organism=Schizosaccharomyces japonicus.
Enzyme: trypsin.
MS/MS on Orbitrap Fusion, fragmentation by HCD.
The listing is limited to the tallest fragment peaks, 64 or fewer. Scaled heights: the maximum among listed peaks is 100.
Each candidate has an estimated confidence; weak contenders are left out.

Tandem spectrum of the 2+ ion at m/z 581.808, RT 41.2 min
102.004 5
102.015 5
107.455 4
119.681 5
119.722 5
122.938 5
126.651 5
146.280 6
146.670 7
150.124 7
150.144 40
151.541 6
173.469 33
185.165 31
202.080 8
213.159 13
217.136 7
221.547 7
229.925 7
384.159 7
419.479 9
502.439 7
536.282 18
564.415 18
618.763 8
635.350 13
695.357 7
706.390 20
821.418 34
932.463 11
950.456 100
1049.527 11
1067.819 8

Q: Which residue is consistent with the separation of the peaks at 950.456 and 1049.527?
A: The step is 99.071; valine (V) has residue mass 99.068 and matches it.

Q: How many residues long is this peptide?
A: 10 residues in total.

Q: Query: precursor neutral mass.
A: Using (m/z − 1.00728) × 2, the mass is 1161.601 Da.

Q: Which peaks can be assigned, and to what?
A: {"a2+": 185.165, "b2+": 213.159, "y4+": 536.282, "y5+": 635.350, "y6+": 706.390, "y7+": 821.418, "y8+": 950.456, "y9+": 1049.527}

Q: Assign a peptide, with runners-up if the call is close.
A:
#1 LVEDAVDFVR	0.99